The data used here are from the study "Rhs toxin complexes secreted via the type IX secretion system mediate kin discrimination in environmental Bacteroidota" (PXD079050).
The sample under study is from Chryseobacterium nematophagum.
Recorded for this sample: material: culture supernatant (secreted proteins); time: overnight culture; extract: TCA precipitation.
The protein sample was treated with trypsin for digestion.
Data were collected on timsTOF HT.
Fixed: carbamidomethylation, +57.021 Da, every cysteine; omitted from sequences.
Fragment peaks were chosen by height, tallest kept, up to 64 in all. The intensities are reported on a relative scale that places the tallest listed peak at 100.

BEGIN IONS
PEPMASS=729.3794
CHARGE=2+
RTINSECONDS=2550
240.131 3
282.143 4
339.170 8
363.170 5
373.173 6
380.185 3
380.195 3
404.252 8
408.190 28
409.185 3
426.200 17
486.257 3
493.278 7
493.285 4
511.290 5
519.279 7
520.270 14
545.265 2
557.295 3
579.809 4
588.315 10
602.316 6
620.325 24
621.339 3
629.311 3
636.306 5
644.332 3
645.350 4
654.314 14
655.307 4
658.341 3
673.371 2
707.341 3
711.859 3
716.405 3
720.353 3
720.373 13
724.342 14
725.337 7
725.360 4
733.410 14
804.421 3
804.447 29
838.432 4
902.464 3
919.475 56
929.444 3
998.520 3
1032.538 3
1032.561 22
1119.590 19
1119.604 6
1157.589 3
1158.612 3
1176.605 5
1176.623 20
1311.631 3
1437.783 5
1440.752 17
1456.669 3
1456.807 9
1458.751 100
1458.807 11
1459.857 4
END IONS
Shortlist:
#1 (pyro)-QGIGSLDALTDKEK (50%)
#2 (pyro)-QGLGSLDALTDKEK (50%)
Peaks accounted for, taking the likeliest candidate:
| m/z | ion |
|---|---|
| 919.475 | y8 |
| 804.447 | y7 |
| 408.190 | b5-H2O |
| 620.325 | y5 |
| 1032.561 | y9 |
| 1119.590 | y10 |
| 426.200 | b5 |
| 654.314 | b7 |
| 733.410 | y6 |
| 720.373 | prec-H2O(2+) |
| 339.170 | b4 |
| 404.252 | y3 |
| 519.279 | y4 |
| 725.337 | b8 |
| 602.316 | y5-H2O |
| 373.173 | DKE internal |
| 1176.605 | y11 |
| 636.306 | b7-H2O |
| 838.432 | b9 |
| 645.350 | y12(2+) |
| 282.143 | b3 |
| 579.809 | y11-H2O(2+) |
| 1311.631 | b13 |
| 1158.612 | y11-H2O |
| 707.341 | b8-H2O |